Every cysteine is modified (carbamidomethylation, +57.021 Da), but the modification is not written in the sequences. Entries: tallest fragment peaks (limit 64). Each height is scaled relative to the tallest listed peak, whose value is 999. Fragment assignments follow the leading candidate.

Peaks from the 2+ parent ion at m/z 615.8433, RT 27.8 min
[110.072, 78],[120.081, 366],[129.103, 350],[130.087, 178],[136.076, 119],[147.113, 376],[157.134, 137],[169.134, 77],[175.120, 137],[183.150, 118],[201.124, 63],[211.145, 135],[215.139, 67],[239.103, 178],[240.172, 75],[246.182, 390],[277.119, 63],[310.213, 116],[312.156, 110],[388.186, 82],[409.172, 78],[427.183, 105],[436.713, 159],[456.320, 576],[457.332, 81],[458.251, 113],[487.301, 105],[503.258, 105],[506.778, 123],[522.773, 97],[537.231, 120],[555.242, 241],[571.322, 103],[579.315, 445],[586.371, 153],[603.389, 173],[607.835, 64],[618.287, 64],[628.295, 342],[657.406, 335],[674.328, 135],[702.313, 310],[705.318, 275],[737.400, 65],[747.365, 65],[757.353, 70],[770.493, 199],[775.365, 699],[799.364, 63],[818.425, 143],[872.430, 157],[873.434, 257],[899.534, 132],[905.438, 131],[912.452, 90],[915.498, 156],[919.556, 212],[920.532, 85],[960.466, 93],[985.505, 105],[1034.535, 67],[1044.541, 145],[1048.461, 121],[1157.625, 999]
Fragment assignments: 120.081 imm. F; 129.103 y1-H2O; 130.087 y1-NH3; 147.113 y1; 246.182 y2; 310.213 int. PIV; 456.320 y4; 603.389 y5; 628.295 b5; 747.365 a6; 757.353 b6-H2O; 775.365 b6; 985.505 b8
Best candidate: [Acetyl]-LDQTQFPIVK
Conf.: near certain, 99%
Mods: acetylation on the N-terminus
Formula: C57H91N13O17
Calculated monoisotopic mass: 1229.6656 Da
Error: +5.2 ppm
Bond coverage: 4 of 9
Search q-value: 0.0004
Measured neutral mass: 1229.672 Da
Order not shown by the fragments: L1-Q5, P7-I8
Apparently also in the isolation window: EGFELAVSRPK, 2+, precursor 616.84. Ions: 487.301 y4; 586.371 y5; 657.406 y6; 770.493 y7; 899.534 y8

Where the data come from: Cleavage enzyme: trypsin. These are HCD spectra acquired on Orbitrap Fusion Lumos.